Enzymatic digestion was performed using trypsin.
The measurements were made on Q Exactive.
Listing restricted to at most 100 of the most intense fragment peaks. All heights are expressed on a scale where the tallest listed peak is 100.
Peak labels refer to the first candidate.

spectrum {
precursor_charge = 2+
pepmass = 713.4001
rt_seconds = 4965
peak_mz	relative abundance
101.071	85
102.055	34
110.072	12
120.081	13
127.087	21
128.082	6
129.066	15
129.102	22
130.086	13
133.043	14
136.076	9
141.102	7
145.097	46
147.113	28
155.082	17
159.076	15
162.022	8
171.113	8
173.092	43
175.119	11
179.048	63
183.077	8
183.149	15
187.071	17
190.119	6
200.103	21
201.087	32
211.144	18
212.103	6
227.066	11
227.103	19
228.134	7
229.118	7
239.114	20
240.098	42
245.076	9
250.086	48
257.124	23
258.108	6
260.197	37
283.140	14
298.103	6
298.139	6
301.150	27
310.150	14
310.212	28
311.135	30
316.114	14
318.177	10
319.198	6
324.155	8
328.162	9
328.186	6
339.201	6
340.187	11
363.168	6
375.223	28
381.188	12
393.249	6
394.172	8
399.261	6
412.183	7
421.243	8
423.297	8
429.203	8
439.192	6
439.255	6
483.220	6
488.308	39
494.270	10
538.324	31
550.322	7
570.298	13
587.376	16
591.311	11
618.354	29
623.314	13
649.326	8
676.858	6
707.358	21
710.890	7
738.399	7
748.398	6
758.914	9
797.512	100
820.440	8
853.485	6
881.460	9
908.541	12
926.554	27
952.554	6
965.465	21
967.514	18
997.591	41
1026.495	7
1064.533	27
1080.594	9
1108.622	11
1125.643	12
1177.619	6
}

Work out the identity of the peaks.
147.113  y1 +K
260.197  y2 +L
375.223  y3 +D
488.308  y4 +I
587.376  y5 +V
797.512  y7 +PL
399.261  y7(2+)
926.554  y8 +E
997.591  y9 +A
1125.643  y10 +Q
173.092  b2 +TA
301.150  b3 +Q
129.102  y1-H2O
130.086  y1-NH3
908.541  y8-H2O
1108.622  y10-NH3
618.354  y11-H2O(2+)
155.082  b2-H2O
283.140  b3-H2O
412.183  b4-NH3
483.220  b5-NH3
145.097  a2
298.139  internal AEP
310.212  internal PLV
328.162  internal AQQ
328.186  internal VID
340.187  internal EPL
423.297  internal PLVI
439.255  internal EPLV
538.324  internal PLVID
101.071  imm(Q)
102.055  imm(E)

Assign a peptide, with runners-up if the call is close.
TAQQAEPLVIDLK
Assignment confidence: almost certain

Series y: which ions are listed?
y1, y2, y3, y4, y5, y7, y8, y9 and y10.